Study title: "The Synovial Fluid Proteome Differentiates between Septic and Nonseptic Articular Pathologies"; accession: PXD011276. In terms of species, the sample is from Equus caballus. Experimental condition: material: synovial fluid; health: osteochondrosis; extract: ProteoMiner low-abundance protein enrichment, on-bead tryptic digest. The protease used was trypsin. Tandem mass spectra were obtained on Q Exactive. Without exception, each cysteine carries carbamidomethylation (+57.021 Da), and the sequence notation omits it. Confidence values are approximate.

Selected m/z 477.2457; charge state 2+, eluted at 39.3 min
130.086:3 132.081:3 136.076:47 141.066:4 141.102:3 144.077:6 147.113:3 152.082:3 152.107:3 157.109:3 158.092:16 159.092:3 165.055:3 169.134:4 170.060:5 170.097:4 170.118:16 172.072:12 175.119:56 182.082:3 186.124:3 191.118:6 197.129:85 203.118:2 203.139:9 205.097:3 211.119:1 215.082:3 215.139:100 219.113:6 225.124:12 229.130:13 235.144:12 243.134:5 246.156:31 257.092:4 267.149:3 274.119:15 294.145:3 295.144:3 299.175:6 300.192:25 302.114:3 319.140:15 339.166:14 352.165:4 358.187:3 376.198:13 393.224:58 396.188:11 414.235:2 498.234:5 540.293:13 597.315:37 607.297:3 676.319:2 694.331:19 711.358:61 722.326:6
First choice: EINGFFAR (99%)
Modified residues: none | Molecular formula: C44H64N12O12 | Calculated monoisotopic mass: 952.4767 Da | Intensity explained: 63% | Bond coverage: 6 of 7 | Source protein: Sulfhydryl oxidase (QSOX1, A0A9L0S1K0) | Stretches of unproven order: E1-I2
Matched peaks:
- 144.077: int(NG-CO)
- 157.109: y1-H2O
- 158.092: y1-NH3
- 172.072: int(NG)
- 175.119: y1
- 191.118: int(FA-CO)
- 205.097: int(GF)
- 215.139: a2
- 219.113: int(FA)
- 225.124: b2-H2O
- 229.130: y2-NH3
- 243.134: b2
- 246.156: y2
- 267.149: int(FF-CO)
- 295.144: int(FF)
- 319.140: int(NGF)
- 339.166: b3-H2O
- 352.165: int(GFF)
- 376.198: y3-NH3
- 393.224: y3
- 396.188: b4-H2O
- 540.293: y4
- 597.315: y5
- 694.331: y6-NH3
- 711.358: y6